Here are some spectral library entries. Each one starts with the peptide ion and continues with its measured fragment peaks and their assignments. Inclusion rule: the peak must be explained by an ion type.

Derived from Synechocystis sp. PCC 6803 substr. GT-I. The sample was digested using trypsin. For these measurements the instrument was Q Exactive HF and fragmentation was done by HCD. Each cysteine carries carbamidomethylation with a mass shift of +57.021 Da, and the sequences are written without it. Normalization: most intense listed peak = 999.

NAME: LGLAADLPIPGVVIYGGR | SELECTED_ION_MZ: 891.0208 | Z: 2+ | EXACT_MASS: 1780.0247
n	m/e	relative abundance	assignment
1	136.076	18	imm Y
2	171.113	24	b(2)
3	183.150	21	int. LP-CO
4	185.129	18	int. LA
5	201.124	12	int. DL-CO
6	211.144	21	int. LP
7	229.119	12	int. DL
8	242.150	42	int. GLA
9	258.109	34	int. AAD
10	284.197	82	b(3)
11	289.162	16	y(3)
12	300.155	12	int. ADL
13	313.187	60	int. GLAA
14	326.171	15	int. DLP
15	327.239	24	a(4)
16	353.219	11	int. PGVV
17	355.234	40	b(4)
18	371.193	40	int. LAAD
19	398.276	35	a(5)
20	426.271	22	b(5)
21	439.254	23	int. DLPI
22	459.264	13	y(9)++
23	466.303	12	int. PGVVI
24	513.304	38	a(6)
25	523.288	74	b(6)-H2O
26	541.298	155	b(6)
27	565.306	18	y(5)
28	626.388	52	a(7)
29	636.368	21	b(7)-H2O
30	654.383	51	b(7)
31	664.378	24	y(6)
32	751.438	22	b(8)
33	900.494	15	y(9)-NH3
34	917.521	351	y(9)
35	1030.606	36	y(10)
36	1127.658	999	y(11)
37	1240.742	108	y(12)
38	1355.770	112	y(13)
39	1426.806	80	y(14)
40	1497.841	20	y(15)
$$$$
Estimated probability: 0.99

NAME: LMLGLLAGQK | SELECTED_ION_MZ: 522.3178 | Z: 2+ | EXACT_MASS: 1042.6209
n	m/e	relative abundance	assignment
1	84.045	65	imm Q-NH3
2	84.081	51	imm K-NH3
3	86.097	871	imm L/I
4	101.071	157	imm Q
5	104.053	53	imm M
6	129.102	97	y(1)-H2O
7	130.086	75	y(1)-NH3
8	147.113	181	y(1)
9	157.134	90	int. LA-CO
10	171.113	62	int. LG
11	185.129	144	int. LA
12	217.137	999	a(2)
13	245.132	431	b(2)
14	275.172	42	y(2)
15	284.197	95	int. LGL
16	298.213	47	int. LLA
17	332.193	176	y(3)
18	355.234	37	int. GLLA
19	403.230	188	y(4)
20	415.238	40	b(4)
21	516.315	153	y(5)
22	629.397	67	y(6)
23	686.420	507	y(7)
24	799.504	671	y(8)
25	930.546	87	y(9)
$$$$
Estimated probability: 0.99

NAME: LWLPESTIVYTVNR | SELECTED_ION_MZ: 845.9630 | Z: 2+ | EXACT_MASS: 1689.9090
n	m/e	relative abundance	assignment
1	136.076	22	imm Y
2	159.092	32	imm W
3	175.119	41	y(1)
4	199.108	45	int. PE-CO
5	211.144	28	int. LP
6	215.139	20	int. TI
7	227.103	84	int. PE
8	272.176	257	a(2)
9	289.162	12	y(2)
10	300.171	821	b(2)
11	314.134	44	int. PES
12	340.187	11	int. LPE
13	388.231	19	y(3)
14	413.255	68	b(3)
15	415.182	25	int. PEST
16	489.279	48	y(4)
17	528.266	38	int. PESTI
18	627.334	23	int. PESTIV
19	630.833	28	y(11)-H2O++
20	639.839	185	y(11)++
21	652.343	129	y(5)
22	696.379	57	y(12)++
23	696.881	58	y(12)++ M+1
24	751.410	180	y(6)
25	864.496	81	y(7)
26	965.538	59	y(8)
27	1052.573	177	y(9)
28	1181.617	89	y(10)
29	1260.661	27	y(11)-H2O
30	1261.651	29	y(11)-NH3
31	1278.670	999	y(11)
32	1391.754	139	y(12)
$$$$
Estimated probability: 0.99

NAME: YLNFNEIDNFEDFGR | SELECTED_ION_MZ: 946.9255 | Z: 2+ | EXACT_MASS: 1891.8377
n	m/e	relative abundance	assignment
1	136.076	755	imm Y
2	175.119	77	y(1)
3	228.134	91	int. LN
4	232.140	207	y(2)
5	234.124	296	int. NF-CO
6	244.093	85	int. NE
7	249.160	718	a(2)
8	262.119	230	int. NF
9	277.155	446	b(2)
10	357.175	32	int. NEI
11	375.202	41	int. LNF
12	376.162	86	int. NFN
13	379.209	518	y(3)
14	391.162	63	int. FNE
15	391.197	473	b(3)
16	494.235	245	y(4)
17	505.204	107	int. NFNE
18	510.270	84	a(4)
19	538.266	77	b(4)
20	623.279	189	y(5)
21	635.282	73	b(5)-NH3
22	652.311	32	b(5)
23	764.325	85	b(6)-NH3
24	770.346	194	y(6)
25	781.351	86	b(6)
26	867.360	48	y(7)-NH3
27	884.389	513	y(7)
28	981.405	36	y(8)-H2O
29	982.392	70	y(8)-NH3
30	999.416	999	y(8)
31	1095.475	39	y(9)-NH3
32	1112.500	836	y(9)
33	1223.535	92	y(10)-H2O
34	1241.543	488	y(10)
35	1337.576	34	y(11)-H2O
36	1338.563	133	y(11)-NH3
37	1355.587	762	y(11)
38	1485.634	51	y(12)-NH3
39	1502.654	410	y(12)
40	1599.671	111	y(13)-NH3
41	1616.698	342	y(13)
$$$$
Estimated probability: 0.99